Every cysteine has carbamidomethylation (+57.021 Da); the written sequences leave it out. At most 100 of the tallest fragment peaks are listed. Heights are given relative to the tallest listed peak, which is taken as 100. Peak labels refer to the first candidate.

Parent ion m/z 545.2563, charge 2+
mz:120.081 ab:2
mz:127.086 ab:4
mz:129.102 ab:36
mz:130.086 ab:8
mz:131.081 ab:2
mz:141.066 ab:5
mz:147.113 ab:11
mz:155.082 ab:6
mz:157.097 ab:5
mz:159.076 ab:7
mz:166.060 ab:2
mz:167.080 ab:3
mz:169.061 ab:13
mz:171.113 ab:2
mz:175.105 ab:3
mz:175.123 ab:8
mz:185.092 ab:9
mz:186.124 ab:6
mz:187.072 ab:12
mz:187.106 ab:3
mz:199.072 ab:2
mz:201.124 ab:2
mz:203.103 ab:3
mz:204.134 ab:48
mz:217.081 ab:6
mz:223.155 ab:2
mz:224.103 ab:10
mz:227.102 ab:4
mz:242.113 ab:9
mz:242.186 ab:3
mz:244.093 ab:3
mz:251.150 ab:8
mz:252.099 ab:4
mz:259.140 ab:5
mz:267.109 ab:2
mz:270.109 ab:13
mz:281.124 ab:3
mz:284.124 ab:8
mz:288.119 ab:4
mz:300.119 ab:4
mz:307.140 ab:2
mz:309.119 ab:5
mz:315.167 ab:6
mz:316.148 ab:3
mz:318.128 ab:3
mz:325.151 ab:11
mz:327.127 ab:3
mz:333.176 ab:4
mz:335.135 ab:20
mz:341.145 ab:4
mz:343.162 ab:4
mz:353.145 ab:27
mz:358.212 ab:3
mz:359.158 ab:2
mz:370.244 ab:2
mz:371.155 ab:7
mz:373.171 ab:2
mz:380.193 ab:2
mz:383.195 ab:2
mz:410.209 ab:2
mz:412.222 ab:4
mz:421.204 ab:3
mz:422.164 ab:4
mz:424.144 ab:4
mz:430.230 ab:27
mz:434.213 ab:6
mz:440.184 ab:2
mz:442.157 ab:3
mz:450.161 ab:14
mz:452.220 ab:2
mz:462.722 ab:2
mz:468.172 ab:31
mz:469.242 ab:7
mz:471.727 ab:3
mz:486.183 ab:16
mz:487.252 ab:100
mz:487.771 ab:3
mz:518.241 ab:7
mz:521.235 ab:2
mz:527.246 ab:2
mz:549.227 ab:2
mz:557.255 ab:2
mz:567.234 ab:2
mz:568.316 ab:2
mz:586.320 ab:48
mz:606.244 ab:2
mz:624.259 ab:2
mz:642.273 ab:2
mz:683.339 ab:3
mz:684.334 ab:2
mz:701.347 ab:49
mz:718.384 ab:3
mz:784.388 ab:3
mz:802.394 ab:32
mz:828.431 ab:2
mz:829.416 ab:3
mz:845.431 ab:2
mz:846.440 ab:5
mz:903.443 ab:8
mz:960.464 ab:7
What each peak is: 127.09: int GP-CO; 129.10: y1-H2O; 130.09: y1-NH3; 147.11: y1; 155.08: int GP; 157.10: int VG; 159.08: a2; 169.06: b2-H2O; 185.09: int TT-H2O; 186.12: y2-H2O; 187.07: b2; 187.11: y2-NH3; 199.07: int TD-H2O; 203.10: int TT; 204.13: y2; 217.08: int TD; 227.10: int PQ[Deamidated]; 270.11: b3-H2O; 284.12: int GPQ[Deamidated]; 288.12: b3; 300.12: int TTD-H2O; 315.17: y3-H2O; 316.15: y3-NH3; 318.13: int TTD; 333.18: y3; 341.15: int GPQ[Deamidated]G; 371.16: b4-H2O; 373.17: int TDVG; 383.20: int VGPQ[Deamidated]; 412.22: y4-H2O; 430.23: y4; 452.22: y9++; 471.73: y10-H2O++; 486.18: b5-H2O; 487.25: y5; 586.32: y6; 642.27: b7-H2O; 683.34: y7-H2O; 701.35: y7; 784.39: y8-H2O; 802.39: y8; 903.44: y9; 960.46: y10
Likeliest peptide: EGTTDVGPQ[Deamidated]GK, probability 0.99
Modifications: deamidation on Q9 | Elemental formula: C44H72N12O20 | Mass error: -0.5 ppm | Protein's organism: Dicentrarchus labrax | Observed mass: 1088.498 Da | Order taken from the database: none

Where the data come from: Taxonomy: Dicentrarchus labrax. The sample: material: blood serum. Enzyme: trypsin. MS/MS acquired on Orbitrap Exploris 480.